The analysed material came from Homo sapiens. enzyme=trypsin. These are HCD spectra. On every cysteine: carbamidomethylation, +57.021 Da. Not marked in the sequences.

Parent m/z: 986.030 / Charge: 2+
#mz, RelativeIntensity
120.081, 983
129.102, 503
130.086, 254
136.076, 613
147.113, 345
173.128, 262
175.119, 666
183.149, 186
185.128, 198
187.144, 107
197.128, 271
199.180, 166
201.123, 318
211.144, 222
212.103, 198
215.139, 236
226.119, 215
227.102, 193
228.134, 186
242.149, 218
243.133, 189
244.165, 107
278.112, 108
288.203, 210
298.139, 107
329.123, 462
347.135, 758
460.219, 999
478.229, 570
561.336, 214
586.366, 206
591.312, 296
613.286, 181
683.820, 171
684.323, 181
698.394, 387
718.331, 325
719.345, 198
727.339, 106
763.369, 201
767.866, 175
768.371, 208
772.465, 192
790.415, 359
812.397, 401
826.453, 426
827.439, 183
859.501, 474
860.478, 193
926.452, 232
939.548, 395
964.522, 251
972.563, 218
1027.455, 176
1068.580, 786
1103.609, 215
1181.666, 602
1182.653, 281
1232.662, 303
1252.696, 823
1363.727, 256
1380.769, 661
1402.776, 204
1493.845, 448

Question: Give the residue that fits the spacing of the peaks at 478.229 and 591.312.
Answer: Between the peaks lies a gap of 113.083, matching leucine or isoleucine (L/I), for which the residue mass is 113.084.

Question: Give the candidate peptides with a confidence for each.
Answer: [+43.0058]-FSSLLQALEIQHTTALR, very strong, 99%

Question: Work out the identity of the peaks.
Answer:
b4-H2O 460.22
Imm-F 120.08
y11 1252.70
y9 1068.58
b3-H2O 347.14
y1 175.12
y12 1380.77
y10 1181.67
b4 478.23
y13 1493.85
y7 826.45
y6 698.39
b7 790.42
int SL 201.12
b5 591.31
int SL-CO 173.13
y12-NH3 1363.73
int LE-CO 215.14
int LQ 242.15
y5 561.34
y2 288.20
int AL 185.13
int LE 243.13
b2 278.11

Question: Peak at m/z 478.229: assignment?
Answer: Identity of m/z 478.229: b4 - the first 4 residues (FSSL), charge 1+.

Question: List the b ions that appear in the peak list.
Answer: b2, b4, b5 and b7.

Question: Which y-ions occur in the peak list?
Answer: y1, y2, y5, y6, y7, y9, y10, y11, y12 and y13.

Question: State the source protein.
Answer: E3 ubiquitin-protein ligase TRIM65 (TRIM65, Q6PJ69), residues 184 to 200.